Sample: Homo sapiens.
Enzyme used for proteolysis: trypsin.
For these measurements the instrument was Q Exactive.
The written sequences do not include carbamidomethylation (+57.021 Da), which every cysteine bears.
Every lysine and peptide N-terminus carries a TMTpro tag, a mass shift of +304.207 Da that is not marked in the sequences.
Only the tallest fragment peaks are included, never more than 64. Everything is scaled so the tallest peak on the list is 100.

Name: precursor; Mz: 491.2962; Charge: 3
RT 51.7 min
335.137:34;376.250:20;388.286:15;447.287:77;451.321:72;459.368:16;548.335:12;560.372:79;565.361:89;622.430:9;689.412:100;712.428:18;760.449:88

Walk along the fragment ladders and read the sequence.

The precursor has m/z 491.2962 and charge 3+, which gives a neutral mass of 1470.867 Da.

Reading the y ions from the C-terminus, with water plus a proton (19.018) as the start:
y1 451.321: +432.303 = K(+304.21)
y2 565.361: +114.040 = N
y3 712.428: +147.067 = F
Subtract the last y ion from the whole peptide (MH+): 759.45 = a gap of unknown composition

b ions in order from the N-terminus, measured from a proton (1.007):
b1 376.250: +375.243 = A with the terminal +304.21
b2 447.287: +71.037 = A
b3 560.372: +113.085 = L/I
b4 689.412: +129.040 = E
b5 760.449: +71.037 = A
Gap from the last b ion to MH+ - H2O: 693.41 = a gap of unknown composition

Matched peptide: AAIEAFNK. Calculated mass: 1470.869 Da. The steps do not tell L from I, so the letters chosen there are not shown by the ladders.

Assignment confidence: 99%
Peaks accounted for: {"689.41": "b4", "565.36": "y2", "760.45": "b5", "560.37": "b3", "447.29": "b2", "451.32": "y1", "376.25": "b1", "712.43": "y3", "548.34": "y2-NH3"}